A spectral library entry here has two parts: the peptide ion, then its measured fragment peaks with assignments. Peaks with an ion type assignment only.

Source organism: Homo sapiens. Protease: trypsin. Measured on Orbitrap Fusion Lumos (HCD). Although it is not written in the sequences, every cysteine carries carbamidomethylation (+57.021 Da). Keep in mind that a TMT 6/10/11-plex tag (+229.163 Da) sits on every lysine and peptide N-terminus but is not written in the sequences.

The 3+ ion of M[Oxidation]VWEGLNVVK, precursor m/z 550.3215
143.118=6 int GL-CO
159.092=8 imm W
171.113=3 int GL
186.124=11 int NV-CO
214.119=3 int NV
228.135=3 int LN
230.171=21 tag ion
285.156=4 int GLN
376.277=79 y1
377.207=8 b1
412.276=5 b2-CH4SO
448.279=3 a2
475.345=100 y2
476.275=21 b2
574.413=18 y3
598.352=5 b3-CH4SO
634.360=2 a3
662.351=17 b3
671.429=5 y4-NH3
688.456=20 y4
727.399=11 b4-CH4SO
784.419=22 b5-CH4SO
791.396=16 b4
830.412=3 b5-H2O
841.531=3 y6-NH3
848.417=57 b5
897.501=8 b6-CH4SO
933.503=4 a6
961.500=14 b6
1011.542=11 b7-CH4SO
1075.542=14 b7
Posterior probability: 99%